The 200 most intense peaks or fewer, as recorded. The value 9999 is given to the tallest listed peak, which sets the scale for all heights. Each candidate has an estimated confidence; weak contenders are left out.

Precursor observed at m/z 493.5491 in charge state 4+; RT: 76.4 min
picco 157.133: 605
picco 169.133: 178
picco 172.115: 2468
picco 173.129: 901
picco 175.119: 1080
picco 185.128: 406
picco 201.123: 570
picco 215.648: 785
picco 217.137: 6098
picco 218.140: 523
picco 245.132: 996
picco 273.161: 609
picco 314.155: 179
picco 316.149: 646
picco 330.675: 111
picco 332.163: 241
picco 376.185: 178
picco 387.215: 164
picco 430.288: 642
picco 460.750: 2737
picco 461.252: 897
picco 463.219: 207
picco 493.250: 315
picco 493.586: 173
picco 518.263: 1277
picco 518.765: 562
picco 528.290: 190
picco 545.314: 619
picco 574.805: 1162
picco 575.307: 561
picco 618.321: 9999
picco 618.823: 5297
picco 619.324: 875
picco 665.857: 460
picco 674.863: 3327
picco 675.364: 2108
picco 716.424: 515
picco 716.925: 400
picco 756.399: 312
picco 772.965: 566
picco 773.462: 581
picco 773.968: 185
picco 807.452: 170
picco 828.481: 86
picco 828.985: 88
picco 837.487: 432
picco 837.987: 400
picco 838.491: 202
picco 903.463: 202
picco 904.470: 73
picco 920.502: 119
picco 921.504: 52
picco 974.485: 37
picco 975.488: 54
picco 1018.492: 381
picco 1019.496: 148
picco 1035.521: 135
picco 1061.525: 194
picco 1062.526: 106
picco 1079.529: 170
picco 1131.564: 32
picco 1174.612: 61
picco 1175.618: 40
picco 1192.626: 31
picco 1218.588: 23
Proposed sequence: LALELLLERLPPTHSLR
Certainty: 0.90
Other candidates: n/a
Chemical formula: C90H155N25O24
Precursor mass error: -0.2 ppm
From protein: Serine/threonine-protein kinase N3 (Pkn3, Q8K045)
Position in protein: 227-243
Taxon: Mus musculus
Order taken from the database: L1-A2, L6-L10, P11-L16
Assignments: a2 (157.133) | y1 (175.119) | b2 (185.128) | y12 2+ (716.424) | y12 2+ iso1 (716.925) | y13 2+ (772.965) | y13 2+ iso1 (773.462) | y13 2+ iso2 (773.968) | y7 (807.452) | y14-H2O 2+ (828.481) | y14-H2O 2+ iso1 (828.985) | y14 2+ (837.487) | y14 2+ iso1 (837.987) | y14 2+ iso2 (838.491)
Probably mixed in: MLSLDFLDDVRR [z=3] - b2 (245.132) | b3 (332.163) | y3 (430.288) | y4 (545.314) | y8 (1035.521)

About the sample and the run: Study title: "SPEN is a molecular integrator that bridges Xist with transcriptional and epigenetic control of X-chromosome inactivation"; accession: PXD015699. The sample originates from Mus musculus. Sample details: material: nuclear extract; extract: GFP-trap immunoprecipitate. Enzymatic digestion was performed using trypsin. MS instrument: Q Exactive HF-X | fragmentation: HCD.